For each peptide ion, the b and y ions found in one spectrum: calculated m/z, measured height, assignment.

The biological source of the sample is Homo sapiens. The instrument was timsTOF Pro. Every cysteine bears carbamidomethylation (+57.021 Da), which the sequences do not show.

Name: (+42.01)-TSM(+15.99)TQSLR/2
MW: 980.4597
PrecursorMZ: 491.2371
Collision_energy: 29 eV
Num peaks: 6
288.203 24 y2
375.235 30 y3
503.294 24 y4
604.341 100 y5
751.377 3 y6
838.409 24 y7

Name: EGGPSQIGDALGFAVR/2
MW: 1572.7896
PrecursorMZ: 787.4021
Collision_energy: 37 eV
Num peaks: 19
244.093 34 b3
274.187 44 y2
345.224 25 y3
428.178 35 b5
492.293 28 y4
549.314 33 y5
556.236 46 b6
662.398 39 y6
669.320 28 b7
733.436 23 y7
848.462 38 y8
905.484 100 y9
912.406 38 b10
1018.568 43 y10
1025.490 45 b11
1082.511 13 b12
1146.627 18 y11
1233.659 18 y12
1330.711 25 y13

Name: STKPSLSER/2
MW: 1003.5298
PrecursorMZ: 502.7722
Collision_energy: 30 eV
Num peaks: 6
391.194 29 y3
414.235 15 b4
504.278 10 y4
591.310 23 y5
688.362 100 y6
816.457 43 y7

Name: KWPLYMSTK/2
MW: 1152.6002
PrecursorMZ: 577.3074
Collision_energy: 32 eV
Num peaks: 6
335.193 81 y3
466.233 64 y4
629.296 82 y5
742.380 49 y6
839.433 100 y7
1025.512 64 y8

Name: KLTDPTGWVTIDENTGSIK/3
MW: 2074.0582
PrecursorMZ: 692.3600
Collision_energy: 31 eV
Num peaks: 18
260.197 38 y2
343.234 70 b3
404.250 67 y4
450.235 31 b8²⁺
458.261 100 b4
488.751 61 y9²⁺
539.275 66 y10²⁺
550.293 64 b10²⁺
619.341 50 y6
713.383 97 b7
748.384 19 y7
863.411 54 y8
899.462 69 b8
964.984 65 b18²⁺
976.495 55 y9
998.531 45 b9
1077.542 65 y10
1099.578 45 b10

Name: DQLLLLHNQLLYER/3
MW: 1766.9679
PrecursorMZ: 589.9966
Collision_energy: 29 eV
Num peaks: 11
357.177 33 b3
470.261 21 b4
536.780 35 y8²⁺
580.309 32 y4
593.322 96 y9²⁺
649.864 44 y10²⁺
693.393 37 y5
706.406 48 y11²⁺
762.948 100 y12²⁺
821.452 27 y6
1072.553 20 y8

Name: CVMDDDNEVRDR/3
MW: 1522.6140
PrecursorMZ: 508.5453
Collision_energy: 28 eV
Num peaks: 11
260.106 26 b2
394.704 53 y6²⁺
509.731 47 y8²⁺
545.315 20 y4
567.245 26 y9²⁺
632.765 100 y10²⁺
674.358 28 y5
682.299 30 y11²⁺
788.401 18 y6
903.428 22 y7
1018.455 17 y8

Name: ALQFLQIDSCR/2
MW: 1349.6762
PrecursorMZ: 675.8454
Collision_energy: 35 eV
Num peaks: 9
422.182 73 y3
460.255 50 b4
537.209 53 y4
650.293 100 y5
701.398 53 b6
778.351 93 y6
891.435 83 y7
1038.504 42 y8
1166.562 65 y9